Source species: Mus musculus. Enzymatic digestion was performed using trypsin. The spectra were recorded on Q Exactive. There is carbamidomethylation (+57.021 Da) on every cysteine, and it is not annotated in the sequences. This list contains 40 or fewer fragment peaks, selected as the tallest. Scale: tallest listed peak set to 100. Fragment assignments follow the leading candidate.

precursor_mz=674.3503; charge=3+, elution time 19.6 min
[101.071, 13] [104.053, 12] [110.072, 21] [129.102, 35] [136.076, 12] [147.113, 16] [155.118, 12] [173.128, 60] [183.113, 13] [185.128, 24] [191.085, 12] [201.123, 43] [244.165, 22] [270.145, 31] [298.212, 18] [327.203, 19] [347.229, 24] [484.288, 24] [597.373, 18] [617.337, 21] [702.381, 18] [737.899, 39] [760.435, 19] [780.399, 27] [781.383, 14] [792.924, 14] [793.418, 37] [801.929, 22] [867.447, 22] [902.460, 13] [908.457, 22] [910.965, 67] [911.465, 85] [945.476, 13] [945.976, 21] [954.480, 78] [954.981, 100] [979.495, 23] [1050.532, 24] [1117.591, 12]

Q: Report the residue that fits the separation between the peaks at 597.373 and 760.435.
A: It works out to 163.062, which fits tyrosine (Y) (residue mass 163.063).

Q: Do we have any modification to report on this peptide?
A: Modifications to report: none.

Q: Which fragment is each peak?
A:
m/z 101.071: Imm-Q
m/z 104.053: Imm-M
m/z 110.072: Imm-H
m/z 129.102: y1-H2O
m/z 136.076: Imm-Y
m/z 147.113: y1
m/z 173.128: a2
m/z 183.113: b2-H2O
m/z 201.123: b2
m/z 270.145: b3-H2O
m/z 347.229: y3
m/z 484.288: y4
m/z 597.373: y5
m/z 702.381: y12^2
m/z 737.899: y13^2
m/z 760.435: y6
m/z 792.924: y14-H2O^2
m/z 793.418: y14-NH3^2
m/z 801.929: y14^2
m/z 867.447: y15^2
m/z 902.460: y16-NH3^2
m/z 910.965: y16^2
m/z 911.465: y16^2 iso1
m/z 945.476: y17-H2O^2
m/z 945.976: y17-H2O^2 iso1
m/z 954.480: y17^2
m/z 954.981: y17^2 iso1
m/z 1117.591: y9

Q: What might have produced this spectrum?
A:
1) LSSMQAGTKEDLYLHSLK (99%)
Another precursor seems to contribute: ALIAAQYSGAQVR, charge 2, m/z 674.37; its peaks: b2 185.128, b3 298.212, y6 617.337, y7 780.399, y8 908.457, y9 979.495, y10 1050.532